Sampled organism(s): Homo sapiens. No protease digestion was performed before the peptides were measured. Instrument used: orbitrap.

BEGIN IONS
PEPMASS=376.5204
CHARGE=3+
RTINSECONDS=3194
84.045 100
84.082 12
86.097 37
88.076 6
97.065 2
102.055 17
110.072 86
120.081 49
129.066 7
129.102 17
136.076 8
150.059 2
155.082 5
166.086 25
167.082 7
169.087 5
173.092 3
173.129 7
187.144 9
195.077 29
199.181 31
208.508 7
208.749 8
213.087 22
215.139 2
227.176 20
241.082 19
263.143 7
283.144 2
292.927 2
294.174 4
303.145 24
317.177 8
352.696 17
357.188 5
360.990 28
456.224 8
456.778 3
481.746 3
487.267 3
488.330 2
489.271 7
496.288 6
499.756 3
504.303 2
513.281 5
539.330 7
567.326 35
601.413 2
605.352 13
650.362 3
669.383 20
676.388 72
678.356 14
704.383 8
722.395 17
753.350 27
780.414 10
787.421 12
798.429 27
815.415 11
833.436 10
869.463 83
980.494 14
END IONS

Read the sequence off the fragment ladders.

The precursor sits at m/z 376.5204 with charge 3+, so the neutral mass is 1126.539 Da.

y ions, from the C-terminus, starting at water plus a proton (19.018):
y1 166.086: +147.068 = F
y2 303.145: +137.059 = H
y4 513.281: +210.136 = a mass that would fit L/I + P
y5 669.383: +156.102 = R
y6 798.429: +129.046 = E
y7 869.463: +71.034 = A
Taking the last y ion from MH+ leaves 258.08 = maybe E + E

Partial sequence: [258.08 Da]AER[210.136 Da]HF.

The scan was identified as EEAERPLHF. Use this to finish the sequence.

258.08 Da is EE, whose residues add up to 258.085.
210.136 Da is PL, whose residues add up to 210.137.
The whole peptide comes to 1126.541 Da, against 1126.539 measured.

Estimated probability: 99%
Peak identities: y_1 at 166.086; y_2 at 303.145; y_4 at 513.281; y_5 at 669.383; y_6 at 798.429; y_7 at 869.463; y_8++ at 499.756; y_6-H2O at 780.414; y_8-H2O at 980.494; b_2-H2O at 241.082; a_1 at 102.055; int(AER) at 357.188; int(ERPL) at 496.288; int(RPLH) at 504.303; imm E-H2O at 84.045; imm L/I at 86.097; imm H at 110.072; imm F at 120.081